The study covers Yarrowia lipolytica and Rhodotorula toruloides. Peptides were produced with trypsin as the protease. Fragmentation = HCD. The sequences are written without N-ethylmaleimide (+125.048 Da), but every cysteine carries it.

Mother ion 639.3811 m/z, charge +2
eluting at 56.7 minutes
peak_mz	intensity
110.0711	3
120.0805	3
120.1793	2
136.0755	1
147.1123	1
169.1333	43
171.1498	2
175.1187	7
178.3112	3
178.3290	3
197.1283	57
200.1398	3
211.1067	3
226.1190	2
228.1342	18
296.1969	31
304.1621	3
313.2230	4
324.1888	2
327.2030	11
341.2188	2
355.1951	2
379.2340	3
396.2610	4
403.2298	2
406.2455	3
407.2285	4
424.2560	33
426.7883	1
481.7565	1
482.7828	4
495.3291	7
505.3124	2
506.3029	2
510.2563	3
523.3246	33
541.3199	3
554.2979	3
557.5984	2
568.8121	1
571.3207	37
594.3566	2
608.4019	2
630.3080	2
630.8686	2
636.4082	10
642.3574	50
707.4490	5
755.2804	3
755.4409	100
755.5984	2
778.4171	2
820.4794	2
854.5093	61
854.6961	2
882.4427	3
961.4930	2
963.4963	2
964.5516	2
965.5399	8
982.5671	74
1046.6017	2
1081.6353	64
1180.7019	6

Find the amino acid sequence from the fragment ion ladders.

Since the precursor at m/z 639.3811 has charge 2+, its neutral mass is 1276.748 Da.

Stepping through the y ions from the C-terminus, beginning from water plus a proton (19.018):
y1 175.1187: +156.1009 = R
y2 304.1621: +129.0434 = E
y3 403.2298: +99.0677 = V
y5 571.3207: +168.0909 = a gap that fits A + P (order open)
y6 642.3574: +71.0367 = A
y7 755.4409: +113.0835 = L/I
y8 854.5093: +99.0684 = V
y9 982.5671: +128.0578 = Q
y10 1081.6353: +99.0682 = V
y11 1180.7019: +99.0666 = V
The last y ion falls 97.05 short of MH+, which corresponds to P

b ladder as read from the N-terminus, with a proton (1.007) as the base:
b2 197.1283: +196.1210 = a gap that fits P + V (order open)
b3 296.1969: +99.0686 = V
b4 424.2560: +128.0591 = Q
b5 523.3246: +99.0686 = V
b6 636.4082: +113.0836 = L/I
b7 707.4490: +71.0408 = A

These singly charged ions give only part of the sequence: PVVQVLA[168.0909]VER. L stands for leucine or isoleucine, which have the same mass.

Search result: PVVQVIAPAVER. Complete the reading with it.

The gap of 168.0909 is PA, calculated 168.090.
Total: 1276.750 Da calculated, 1276.748 Da from the precursor.

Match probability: 99%
Annotation: 169.1333 = a2 | 175.1187 = y1 | 197.1283 = b2 | 200.1398 = VQ-CO internal | 228.1342 = VQ internal | 296.1969 = b3 | 304.1621 = y2 | 327.2030 = VVQ internal | 341.2188 = QVI internal | 396.2610 = a4 | 403.2298 = y3 | 406.2455 = b4-H2O | 407.2285 = b4-NH3 | 424.2560 = b4 | 482.7828 = y9-H2O++ | 495.3291 = a5 | 505.3124 = b5-H2O | 523.3246 = b5 | 541.3199 = y10++ | 554.2979 = y5-NH3 | 571.3207 = y5 | 630.8686 = prec-NH3++ | 636.4082 = b6 | 642.3574 = y6 | 707.4490 = b7 | 755.4409 = y7 | 854.5093 = y8 | 964.5516 = y9-H2O | 965.5399 = y9-NH3 | 982.5671 = y9 | 1081.6353 = y10 | 1180.7019 = y11